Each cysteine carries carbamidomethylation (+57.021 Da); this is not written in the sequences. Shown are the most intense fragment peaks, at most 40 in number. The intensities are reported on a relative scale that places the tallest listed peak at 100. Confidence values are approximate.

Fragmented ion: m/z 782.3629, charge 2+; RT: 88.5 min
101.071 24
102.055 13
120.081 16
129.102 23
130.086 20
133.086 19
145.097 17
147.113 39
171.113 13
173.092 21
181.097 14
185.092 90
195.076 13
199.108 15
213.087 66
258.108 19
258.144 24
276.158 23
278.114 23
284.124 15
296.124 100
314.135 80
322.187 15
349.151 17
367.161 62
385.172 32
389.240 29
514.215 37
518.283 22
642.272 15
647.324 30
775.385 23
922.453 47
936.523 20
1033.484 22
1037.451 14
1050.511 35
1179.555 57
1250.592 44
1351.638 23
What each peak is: 101.071 immonium Q, 102.055 immonium E, 120.081 immonium F, 129.102 y1-H2O, 130.086 y1-NH3, 145.097 int TA-CO, 147.113 y1, 171.113 int PT-CO, 173.092 int TA, 181.097 int PT-H2O, 185.092 a2, 195.076 b2-H2O, 199.108 int PT, 213.087 b2, 258.108 int EQ, 258.144 y2-H2O, 276.158 y2, 296.124 b3-H2O, 314.135 b3, 367.161 b4-H2O, 385.172 b4, 389.240 y3, 514.215 b5, 518.283 y4, 642.272 b6, 647.324 y5, 775.385 y6, 922.453 y7, 1033.484 y8-NH3, 1050.511 y8, 1179.555 y9, 1250.592 y10, 1351.638 y11
Putative peptide: DPTAEQFQEELEK - 99%
PTMs: none | Theoretical neutral mass: 1562.7100 Da | Error: +0.8 ppm | Bond coverage: 11 of 12 | Protein: Caspase-14 (CASP14, P31944) | Location: 55-67 | Precursor neutral mass: 1562.711 Da | Order taken from the database: D1-P2

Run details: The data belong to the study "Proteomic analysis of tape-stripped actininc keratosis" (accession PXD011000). The sample material stems from Homo sapiens. Experimental condition: material: skin stratum corneum (tape strip); clinical group: actinic keratosis lesion. The peptides come from proteins digested with trypsin. MS2 spectra: HCD, acquired on Q Exactive.